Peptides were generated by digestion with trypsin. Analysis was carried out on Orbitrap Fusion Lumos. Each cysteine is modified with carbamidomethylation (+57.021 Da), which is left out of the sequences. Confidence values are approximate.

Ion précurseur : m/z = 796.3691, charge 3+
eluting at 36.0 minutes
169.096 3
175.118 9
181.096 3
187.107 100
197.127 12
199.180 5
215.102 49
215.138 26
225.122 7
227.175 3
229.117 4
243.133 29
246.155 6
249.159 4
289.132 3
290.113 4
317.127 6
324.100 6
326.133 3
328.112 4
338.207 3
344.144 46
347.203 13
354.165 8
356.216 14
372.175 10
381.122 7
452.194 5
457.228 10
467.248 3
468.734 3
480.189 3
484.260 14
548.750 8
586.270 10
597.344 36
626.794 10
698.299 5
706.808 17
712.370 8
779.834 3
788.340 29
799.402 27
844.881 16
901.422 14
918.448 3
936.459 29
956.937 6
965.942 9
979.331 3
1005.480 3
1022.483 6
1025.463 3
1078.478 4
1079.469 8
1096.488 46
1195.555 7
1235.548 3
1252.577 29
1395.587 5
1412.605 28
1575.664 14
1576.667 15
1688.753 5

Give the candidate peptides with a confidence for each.
DVEIEILYCGVCHSDLHTAR
Reliability: 99%

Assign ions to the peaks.
175.118 = y1; 246.155 = y2; 347.203 = y3; 484.260 = y4; 597.344 = y5; 712.370 = y6; 799.402 = y7; 936.459 = y8; 468.734 = y8++; 1096.488 = y9; 548.750 = y9++; 1195.555 = y10; 1252.577 = y11; 626.794 = y11++; 1412.605 = y12; 706.808 = y12++; 1575.664 = y13; 788.340 = y13++; 1688.753 = y14; 844.881 = y14++; 901.422 = y15++; 965.942 = y16++; 1022.483 = y17++; 215.102 = b2; 344.144 = b3; 457.228 = b4; 586.270 = b5; 918.448 = y8-H2O; 1078.478 = y9-H2O; 1079.469 = y9-NH3; 1235.548 = y11-NH3; 1395.587 = y12-NH3; 698.299 = y12-NH3++; 956.937 = y16-H2O++; 326.133 = b3-H2O; 187.107 = a2; 199.180 = int. IL-CO; 215.138 = int. EI-CO; 225.122 = int. EI-H2O; 227.175 = int. IL; 229.117 = int. VE; 243.133 = int. EI; 317.127 = int. CGV; 324.100 = int. YC; 338.207 = int. IEI-H2O; 354.165 = int. EIE-H2O; 356.216 = int. IEI; 372.175 = int. EIE; 381.122 = int. YCG; 480.189 = int. YCGV; 1576.667 = y13 isotope

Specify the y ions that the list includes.
y1, y2, y3, y4, y5, y6, y7, y8, y9, y10, y11, y12, y13, y14, y15, y16 and y17.

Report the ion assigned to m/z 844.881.
m/z 844.881, ion y14++, the last 14 residues (LYCGVCHSDLHTAR), charge 2+.

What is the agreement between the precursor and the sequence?
Referenced to the computed m/z of 796.3755, the error is -8.0 ppm.

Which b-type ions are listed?
b2, b3, b4 and b5.